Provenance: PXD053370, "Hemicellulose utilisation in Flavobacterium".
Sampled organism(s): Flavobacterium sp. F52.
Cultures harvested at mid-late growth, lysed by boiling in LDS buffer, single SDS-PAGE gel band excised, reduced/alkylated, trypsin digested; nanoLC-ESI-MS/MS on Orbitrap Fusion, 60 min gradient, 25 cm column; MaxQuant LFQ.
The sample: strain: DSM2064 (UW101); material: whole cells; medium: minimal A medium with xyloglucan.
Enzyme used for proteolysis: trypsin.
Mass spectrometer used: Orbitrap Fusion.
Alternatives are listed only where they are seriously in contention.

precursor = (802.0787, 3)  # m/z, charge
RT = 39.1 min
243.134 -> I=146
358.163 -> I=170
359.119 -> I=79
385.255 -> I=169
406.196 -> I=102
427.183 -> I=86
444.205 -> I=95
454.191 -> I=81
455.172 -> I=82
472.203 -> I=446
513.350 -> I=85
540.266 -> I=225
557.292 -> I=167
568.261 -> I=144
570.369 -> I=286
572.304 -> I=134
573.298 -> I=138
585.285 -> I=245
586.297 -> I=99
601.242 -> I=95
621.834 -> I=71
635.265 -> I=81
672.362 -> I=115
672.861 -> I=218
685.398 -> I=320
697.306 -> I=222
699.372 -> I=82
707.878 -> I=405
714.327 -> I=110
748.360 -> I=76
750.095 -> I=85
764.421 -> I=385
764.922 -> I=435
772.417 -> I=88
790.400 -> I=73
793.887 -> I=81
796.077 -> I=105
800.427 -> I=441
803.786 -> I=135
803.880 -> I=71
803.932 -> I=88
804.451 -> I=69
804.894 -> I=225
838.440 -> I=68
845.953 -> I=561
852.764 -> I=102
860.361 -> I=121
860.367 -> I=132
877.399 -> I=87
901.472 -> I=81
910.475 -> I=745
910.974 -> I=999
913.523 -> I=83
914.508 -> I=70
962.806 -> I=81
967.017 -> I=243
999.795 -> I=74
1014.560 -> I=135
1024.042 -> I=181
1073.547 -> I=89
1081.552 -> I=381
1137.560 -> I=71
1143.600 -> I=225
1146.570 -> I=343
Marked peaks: 385.255 [y3 +PIR], 513.350 [y4 +K], 570.369 [y5 +G], 685.398 [y6 +N[+0.9840]], 800.427 [y7 +D], 1014.560 [y9 +TI], 1143.600 [y10 +E], 572.304 [y10++], 621.834 [y11++ +V], 672.362 [y12++ +T], 707.878 [y13++ +A], 764.421 [y14++ +I], 845.953 [y15++ +Y], 910.475 [y16++ +E], 967.017 [y17++ +L], 1024.042 [y18++ +N], 1081.552 [y19++ +D], 243.134 [b2 +IE], 358.163 [b3 +D], 472.203 [b4 +N], 585.285 [b5 +L], 714.327 [b6 +E], 877.399 [b7 +Y], 699.372 [y13-NH3++], 901.472 [y16-H2O++], 1137.560 [y20-NH3++], 454.191 [b4-H2O], 455.172 [b4-NH3], 568.261 [b5-NH3], 697.306 [b6-NH3], 860.367 [b7-NH3], 557.292 [a5], 796.077 [p-H2O+++], 359.119 [int EDN], 406.196 [int LEY], 764.922 [y14++ iso1], 910.974 [y16++ iso1]
Putative peptide: IEDNLEYIATVETIDN[+0.9840]GKPIR
Assignment confidence: confident
Formula: C105H170N26O38; Monoisotopic mass: 2403.2169 Da; Backbone bonds with an ion: 16 of 20; Precursor neutral mass: 2403.214 Da; Order taken from the database: I1-E2, T13-I14, P19-R21